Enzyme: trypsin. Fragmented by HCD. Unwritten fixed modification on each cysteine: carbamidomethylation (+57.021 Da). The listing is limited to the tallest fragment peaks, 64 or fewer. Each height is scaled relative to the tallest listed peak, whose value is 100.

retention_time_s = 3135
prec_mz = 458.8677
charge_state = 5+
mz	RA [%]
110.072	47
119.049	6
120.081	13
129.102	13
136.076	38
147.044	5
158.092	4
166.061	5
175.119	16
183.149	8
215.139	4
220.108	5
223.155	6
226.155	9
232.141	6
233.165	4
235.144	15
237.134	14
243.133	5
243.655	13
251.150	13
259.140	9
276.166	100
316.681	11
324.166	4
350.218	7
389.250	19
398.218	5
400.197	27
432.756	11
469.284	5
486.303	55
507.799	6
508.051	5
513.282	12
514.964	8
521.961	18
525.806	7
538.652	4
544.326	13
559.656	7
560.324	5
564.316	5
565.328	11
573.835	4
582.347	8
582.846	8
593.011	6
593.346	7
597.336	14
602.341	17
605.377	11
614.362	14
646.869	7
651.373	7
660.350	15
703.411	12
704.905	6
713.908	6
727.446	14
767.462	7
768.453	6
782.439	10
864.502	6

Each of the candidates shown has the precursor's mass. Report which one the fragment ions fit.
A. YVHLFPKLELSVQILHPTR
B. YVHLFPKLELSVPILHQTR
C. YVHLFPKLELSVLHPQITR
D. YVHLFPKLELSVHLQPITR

YVHLFPKLELSVHLQPITR, candidate D. The b and y ions that match come to 17 for A, 17 for B, 21 for C and 25 for D.

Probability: 0.99
Matched peaks: 175.119 y1, 276.166 y2, 389.250 y3, 486.303 y4, 243.655 y4^2+, 614.362 y5, 727.446 y6, 864.502 y7, 432.756 y7^2+, 525.806 y9^2+, 582.347 y10^2+, 646.869 y11^2+, 703.411 y12^2+, 767.462 y13^2+, 544.326 y14^3+, 593.346 y15^3+, 400.197 b3, 513.282 b4, 660.350 b5, 564.316 b9^2+, 713.908 b12^2+, 782.439 b13^2+, 521.961 b13^3+, 559.656 b14^3+, 602.341 b15^3+, 158.092 y1-NH3, 259.140 y2-NH3, 597.336 y5-NH3, 573.835 y10-NH3^2+, 704.905 b12-H2O^2+, 235.144 a2, 215.139 IT internal, 223.155 HL-CO internal, 226.155 PK internal, 237.134 VH internal, 243.133 LE internal, 251.150 HL internal, 324.166 SVH internal, 350.218 VHL internal, 398.218 HLF internal, 110.072 imm. H, 120.081 imm. F, 136.076 imm. Y, 582.846 y10^2+ isotope